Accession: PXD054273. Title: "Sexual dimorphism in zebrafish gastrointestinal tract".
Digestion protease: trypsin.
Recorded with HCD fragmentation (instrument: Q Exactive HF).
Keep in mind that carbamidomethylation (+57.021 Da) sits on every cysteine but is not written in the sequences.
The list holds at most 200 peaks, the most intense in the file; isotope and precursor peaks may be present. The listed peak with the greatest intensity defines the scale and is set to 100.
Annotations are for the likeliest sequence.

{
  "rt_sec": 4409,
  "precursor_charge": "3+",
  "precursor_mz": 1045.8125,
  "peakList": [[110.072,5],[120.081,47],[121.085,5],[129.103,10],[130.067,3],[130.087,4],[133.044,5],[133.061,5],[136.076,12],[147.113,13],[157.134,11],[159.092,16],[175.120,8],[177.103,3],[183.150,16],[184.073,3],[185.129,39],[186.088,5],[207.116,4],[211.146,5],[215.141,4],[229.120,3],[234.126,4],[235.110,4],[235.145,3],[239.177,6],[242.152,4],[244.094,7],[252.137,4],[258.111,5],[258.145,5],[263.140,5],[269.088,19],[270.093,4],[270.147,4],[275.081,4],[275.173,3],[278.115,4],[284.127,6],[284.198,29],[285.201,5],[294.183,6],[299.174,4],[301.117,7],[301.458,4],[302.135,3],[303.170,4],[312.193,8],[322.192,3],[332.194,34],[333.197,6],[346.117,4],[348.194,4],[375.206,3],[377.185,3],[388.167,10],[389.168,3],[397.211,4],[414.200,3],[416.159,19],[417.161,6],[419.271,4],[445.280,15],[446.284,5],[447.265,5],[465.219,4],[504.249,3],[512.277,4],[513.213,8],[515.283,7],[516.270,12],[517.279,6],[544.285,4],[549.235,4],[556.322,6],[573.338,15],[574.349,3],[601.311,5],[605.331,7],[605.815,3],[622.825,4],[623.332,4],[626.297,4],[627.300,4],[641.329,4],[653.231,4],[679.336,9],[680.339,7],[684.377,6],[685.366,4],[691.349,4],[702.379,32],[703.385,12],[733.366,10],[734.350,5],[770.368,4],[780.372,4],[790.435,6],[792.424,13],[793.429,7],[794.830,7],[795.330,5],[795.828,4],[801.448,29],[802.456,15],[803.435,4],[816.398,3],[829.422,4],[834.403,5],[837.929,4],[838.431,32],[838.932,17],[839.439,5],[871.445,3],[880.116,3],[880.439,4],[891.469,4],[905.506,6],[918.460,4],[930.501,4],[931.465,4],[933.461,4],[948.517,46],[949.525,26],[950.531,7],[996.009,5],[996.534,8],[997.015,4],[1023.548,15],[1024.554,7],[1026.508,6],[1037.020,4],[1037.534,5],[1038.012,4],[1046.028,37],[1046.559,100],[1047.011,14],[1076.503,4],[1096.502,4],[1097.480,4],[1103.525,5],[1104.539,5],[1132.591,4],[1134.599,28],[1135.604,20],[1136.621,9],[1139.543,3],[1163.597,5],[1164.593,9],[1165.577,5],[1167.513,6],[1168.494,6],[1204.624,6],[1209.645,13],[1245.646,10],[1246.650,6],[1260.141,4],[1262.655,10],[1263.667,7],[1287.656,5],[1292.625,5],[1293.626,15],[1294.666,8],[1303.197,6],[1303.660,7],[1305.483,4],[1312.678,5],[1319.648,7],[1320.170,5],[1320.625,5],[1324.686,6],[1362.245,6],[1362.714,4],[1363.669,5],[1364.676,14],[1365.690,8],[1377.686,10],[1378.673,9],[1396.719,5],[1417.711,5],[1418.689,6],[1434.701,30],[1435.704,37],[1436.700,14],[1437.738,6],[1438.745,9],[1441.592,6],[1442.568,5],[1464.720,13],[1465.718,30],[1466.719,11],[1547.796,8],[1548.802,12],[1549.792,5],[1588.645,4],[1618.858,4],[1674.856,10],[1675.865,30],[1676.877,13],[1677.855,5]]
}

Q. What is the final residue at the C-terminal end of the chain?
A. Lysine (K).

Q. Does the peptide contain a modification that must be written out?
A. Yes. Modification list: oxidation on M10.

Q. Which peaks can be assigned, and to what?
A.
mz,ion
147.113,y1 +K
275.173,y2 +Q
332.194,y3 +G
445.280,y4 +L
573.338,y5 +Q
702.379,y6 +E
801.448,y7 +V
948.517,y8 +F
1134.599,y9 +W
1262.655,y10 +Q
1377.686,y11 +D
1434.701,y12 +G
1547.796,y13 +L
185.129,b2 +AL
284.198,b3 +V
447.265,b4 +Y
834.403,b8
1167.513,b11 +DM(+15.99)A
1441.592,b13 +CN
1588.645,b14 +F
129.103,y1-H2O
130.087,y1-NH3
258.145,y2-NH3
684.377,y6-H2O
930.501,y8-H2O
1245.646,y10-NH3
622.825,y10-H2O++
1677.855,y14-NH3
544.285,b5-NH3
816.398,b8-H2O
157.134,a2
186.088,GQ internal
229.120,VE internal
235.145,VY-CO internal
242.152,QL internal
244.094,DQ internal
258.111,EQ internal
263.140,VY internal
275.081,CN internal
278.115,YN internal
299.174,QLG internal
301.117,GDQ internal
346.117,ACN internal
375.206,NFL internal
377.185,VYN internal
414.200,LGDQ internal
504.249,FVEQ internal
120.081,immonium F
133.044,immonium C(cam)
136.076,immonium Y
159.092,immonium W
121.085,immonium F 13C
285.201,b3 13C
333.197,y3 13C
446.284,y4 13C
623.332,y10-H2O++ 13C
703.385,y6 13C
802.456,y7 13C
949.525,y8 13C
950.531,y8 13C2
1135.604,y9 13C
1246.650,y10-NH3 13C
1263.667,y10 13C
1435.704,y12 13C
1436.700,y12 13C2
1548.802,y13 13C
1549.792,y13 13C2

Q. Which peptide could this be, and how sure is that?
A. ALVYNGDTDM(+15.99)ACNFLGDQWFVEQLGQK
Confidence: near certain
Other candidates: none